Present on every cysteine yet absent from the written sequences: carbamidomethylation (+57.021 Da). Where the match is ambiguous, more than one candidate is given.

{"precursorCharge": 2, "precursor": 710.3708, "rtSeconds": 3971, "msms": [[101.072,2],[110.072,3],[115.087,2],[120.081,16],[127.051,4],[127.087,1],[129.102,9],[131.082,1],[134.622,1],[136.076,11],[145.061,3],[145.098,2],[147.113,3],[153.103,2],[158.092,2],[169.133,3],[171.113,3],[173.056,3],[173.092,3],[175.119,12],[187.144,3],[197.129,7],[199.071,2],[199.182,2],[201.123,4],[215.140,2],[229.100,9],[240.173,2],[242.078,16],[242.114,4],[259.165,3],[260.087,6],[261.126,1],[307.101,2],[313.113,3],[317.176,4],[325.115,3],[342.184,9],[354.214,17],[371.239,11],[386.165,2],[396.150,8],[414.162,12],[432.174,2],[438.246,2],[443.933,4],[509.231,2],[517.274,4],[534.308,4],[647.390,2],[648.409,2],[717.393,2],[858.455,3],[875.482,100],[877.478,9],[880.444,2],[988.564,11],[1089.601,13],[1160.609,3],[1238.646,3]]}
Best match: N(deam)GSATLPMLYPVR
Confidence in the match: 0.98
Formula: C63H102N16O19S
Calculated mass: 1418.7228 Da
Matched intensity: 72%
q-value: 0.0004
Source protein: OmpA-like domain-containing protein (HMPREF9195_01671, A0AA87NRK1)
Observed mass: 1418.727 Da
Matched peaks:
ion	m/z
imm(Y)	136.08
a2	145.06
AT-CO internal	145.10
y1-NH3	158.09
PV-CO internal	169.13
b2	173.06
AT internal	173.09
y1	175.12
TL-CO internal	187.14
PV internal	197.13
TL internal	215.14
PM internal	229.10
b3-H2O	242.08
b3	260.09
YP internal	261.13
b4-H2O	313.11
LPM internal	342.18
y3-NH3	354.21
y3	371.24
b5-H2O	414.16
b5	432.17
y7++	438.25
y4-NH3	517.27
y4	534.31
y5	647.39
y7-NH3	858.46
y7	875.48
y8	988.56
y9	1089.60

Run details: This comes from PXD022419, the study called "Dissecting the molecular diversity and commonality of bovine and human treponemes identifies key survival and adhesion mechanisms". Conditions of this sample: material: cell pellet. Protein digestion was performed with trypsin. The instrument was Q Exactive.